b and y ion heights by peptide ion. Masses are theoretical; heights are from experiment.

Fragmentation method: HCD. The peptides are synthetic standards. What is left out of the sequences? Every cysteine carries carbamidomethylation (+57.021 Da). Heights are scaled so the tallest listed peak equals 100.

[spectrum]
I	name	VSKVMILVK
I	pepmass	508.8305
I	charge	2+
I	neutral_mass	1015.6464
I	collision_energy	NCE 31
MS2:
459.2963:100% <y8^2+>
702.4583:90% <y6>
415.7802:66% <y7^2+>
603.3898:51% <y5>
147.1128:41% <y1>
830.5532:33% <y7>
917.5853:33% <y8>
771.4797:25% <b7>
246.1812:23% <y2>
187.1077:20% <b2>
414.2711:16% <b4>
658.3956:16% <b6>
359.2653:15% <y3>
315.2027:14% <b3>
472.3493:11% <y4>
545.3116:7% <b5>
870.5481:6% <b8>

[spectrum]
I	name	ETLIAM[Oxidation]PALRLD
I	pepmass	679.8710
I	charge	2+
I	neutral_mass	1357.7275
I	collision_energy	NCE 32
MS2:
684.4039:100% <y6>
902.4764:63% <y8>
831.4393:28% <y7>
344.1816:27% <b3>
1015.5605:18% <y9>
231.0975:16% <b2>
403.2299:10% <y3>
416.2233:6% <y7^2+>
457.2657:5% <b4>
1128.6445:5% <y10>
516.3140:4% <y4>
528.3028:4% <b5>
342.7056:3% <y6^2+>
587.3511:3% <y5>
508.2839:1% <y9^2+>
675.3382:1% <b6>

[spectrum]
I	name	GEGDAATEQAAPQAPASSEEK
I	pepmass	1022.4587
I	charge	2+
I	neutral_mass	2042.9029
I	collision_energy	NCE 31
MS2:
1043.5004:100% <y10>
747.3519:62% <y7>
1114.5375:29% <y11>
818.3890:23% <y8>
1185.5746:14% <y12>
579.2620:10% <y5>
1543.7235:10% <y15>
187.0713:7% <b2>
492.2300:7% <y4>
1001.4171:7% <b11>
244.0928:6% <b3>
501.1940:5% <b6>
930.3799:5% <b10>
1442.6758:5% <y14>
359.1198:4% <b4>
859.3428:4% <b9>
929.4267:4% <y19^2+>
147.1128:3% <y1>
602.2416:3% <b7>
650.2991:3% <y6>
1313.6332:3% <y13>
430.1569:2% <b5>

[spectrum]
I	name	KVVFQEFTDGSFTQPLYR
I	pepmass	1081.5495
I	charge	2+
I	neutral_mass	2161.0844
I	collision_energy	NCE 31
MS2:
548.3191:100% <y4>
1068.5472:88% <y9>
1284.6219:47% <y11>
1431.6903:42% <y12>
327.2391:41% <b3>
1183.5742:34% <y10>
175.1190:29% <y1>
1560.7329:27% <y13>
1094.5516:26% <b9>
474.3075:25% <b4>
676.3777:22% <y5>
731.4086:22% <b6>
777.4254:22% <y6>
924.4938:21% <y7>
602.3661:18% <b5>
878.4771:18% <b7>
338.1823:14% <y2>
228.1707:12% <b2>
1011.5258:11% <y8>
979.5247:10% <b8>
1688.7915:8% <y14>
1835.8599:7% <y15>
451.2664:3% <y3>
1238.6052:3% <b11>
1614.7799:3% <b14>